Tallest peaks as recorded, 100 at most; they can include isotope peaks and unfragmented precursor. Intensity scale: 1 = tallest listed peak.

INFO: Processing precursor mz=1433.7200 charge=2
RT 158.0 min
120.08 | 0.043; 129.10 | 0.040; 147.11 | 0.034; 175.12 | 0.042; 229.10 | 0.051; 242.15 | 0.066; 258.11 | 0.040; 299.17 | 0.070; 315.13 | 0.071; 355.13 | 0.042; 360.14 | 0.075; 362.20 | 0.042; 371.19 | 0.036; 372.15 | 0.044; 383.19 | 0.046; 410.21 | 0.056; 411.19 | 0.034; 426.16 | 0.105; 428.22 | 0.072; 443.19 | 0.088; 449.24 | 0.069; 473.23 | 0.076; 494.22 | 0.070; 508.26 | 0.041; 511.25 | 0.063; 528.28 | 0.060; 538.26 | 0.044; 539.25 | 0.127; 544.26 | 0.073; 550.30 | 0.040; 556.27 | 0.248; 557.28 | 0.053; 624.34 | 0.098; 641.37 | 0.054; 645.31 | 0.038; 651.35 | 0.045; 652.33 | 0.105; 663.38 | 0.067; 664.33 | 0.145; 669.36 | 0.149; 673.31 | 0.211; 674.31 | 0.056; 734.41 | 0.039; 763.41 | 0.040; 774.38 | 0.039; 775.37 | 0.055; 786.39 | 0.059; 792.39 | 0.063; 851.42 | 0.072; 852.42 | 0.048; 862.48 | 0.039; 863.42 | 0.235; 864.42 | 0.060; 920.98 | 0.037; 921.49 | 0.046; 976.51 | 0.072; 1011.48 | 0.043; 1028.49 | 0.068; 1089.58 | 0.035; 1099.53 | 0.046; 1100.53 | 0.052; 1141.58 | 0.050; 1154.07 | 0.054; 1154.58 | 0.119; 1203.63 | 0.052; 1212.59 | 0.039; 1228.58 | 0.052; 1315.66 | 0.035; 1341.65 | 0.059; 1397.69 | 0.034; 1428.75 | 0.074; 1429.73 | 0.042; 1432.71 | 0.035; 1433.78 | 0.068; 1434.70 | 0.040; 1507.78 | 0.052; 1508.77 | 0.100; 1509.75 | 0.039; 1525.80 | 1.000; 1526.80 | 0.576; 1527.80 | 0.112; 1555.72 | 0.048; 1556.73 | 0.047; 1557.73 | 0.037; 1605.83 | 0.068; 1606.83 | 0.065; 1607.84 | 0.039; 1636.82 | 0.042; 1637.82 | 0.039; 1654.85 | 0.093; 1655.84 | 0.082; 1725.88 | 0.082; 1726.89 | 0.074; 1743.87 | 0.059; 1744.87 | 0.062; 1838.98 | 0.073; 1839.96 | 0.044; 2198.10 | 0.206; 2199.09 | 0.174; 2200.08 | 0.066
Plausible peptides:
1. IQENALPMMLAEPPQNLIAQSQSGTGK, probability 99%
Modifications: none; Error: -3.8 ppm; Explained intensity: 72%; Backbone bonds with an ion: 18 of 26; Protein's organism: Homo sapiens
Interpreted peaks:
1525.80  y15
1526.80  y15 M+1
556.27  b5
863.42  y9
673.31  internal-PMMLAE
2198.10  y21
2199.09  y21 M+1
669.36  b6
664.33  y7
539.25  b5-NH3
1527.80  y15 M+2
652.33  b6-NH3
1508.77  y15-NH3
1654.85  y16
443.19  internal-QENA
1725.88  y17
1655.84  y16 M+1
473.23  internal-LPMM
360.14  internal-PMM
1428.75  y14
1726.89  y17 M+1
544.26  internal-PMMLA
1838.98  y18
428.22  internal-ENAL
976.51  y10
315.13  internal-ENA
299.17  internal-NAL
449.24  y5
1028.49  b9
663.38  internal-PPQNLI
242.15  b2
792.39  y8
528.28  a5
1341.65  b12
674.31  internal-PMMLAE M+1
775.37  y8-NH3
641.37  a6
557.28  b5 M+1
1203.63  y12
1507.78  y15-H2O
229.10  internal-PM
1141.58  b10
651.35  b6-H2O
372.15  internal-QEN
538.26  b5-H2O
1011.48  b9-NH3
362.20  y4
1636.82  y16-H2O
763.41  y15^2
258.11  internal-QE
550.30  internal-PPQNL
129.10  y1-H2O
774.38  y8-H2O
1637.82  y16-H2O M+1
371.19  b3
1089.58  y11
147.11  y1

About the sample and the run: The sample under study is from Homo sapiens. Conditions of this sample: run type: fraction series; strain: HEK293; material: cells; dose: 250 µg peptide; fraction: 03. The peptides come from proteins digested with trypsin. For these spectra the fragmentation method was HCD.